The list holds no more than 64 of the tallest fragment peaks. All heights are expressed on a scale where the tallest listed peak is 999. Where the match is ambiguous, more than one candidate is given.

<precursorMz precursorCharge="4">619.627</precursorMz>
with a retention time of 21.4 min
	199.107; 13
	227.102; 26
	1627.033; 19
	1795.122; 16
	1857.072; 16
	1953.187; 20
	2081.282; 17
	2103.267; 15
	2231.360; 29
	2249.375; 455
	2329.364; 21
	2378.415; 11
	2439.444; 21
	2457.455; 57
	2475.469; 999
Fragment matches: 1627.033 y15+ | 1795.122 y17+ | 1953.187 y19+ | 2081.282 y20+ | 2249.375 y22+ | 2378.415 y23+ | 227.102 b2+ | 2329.364 b23+ | 2231.360 y22-H2O+ | 199.107 a2+ | 2475.469 precursor+
Peptide matches:
  PEPAKSAPAPKKGSKKAVTKAQKK (confidence 0.90)
PTMs: none | Formula: C110H195N33O31 | Theoretical neutral mass: 2474.4697 Da | Intensity explained: 94% | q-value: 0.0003 | Observed mass: 2474.479 Da | Order taken from the database: P3-A4, S6-A7, P8-A9, P10-K23

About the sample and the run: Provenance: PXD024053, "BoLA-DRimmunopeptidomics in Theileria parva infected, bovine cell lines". Organism of origin: Bos taurus. There was no protease digestion in this experiment.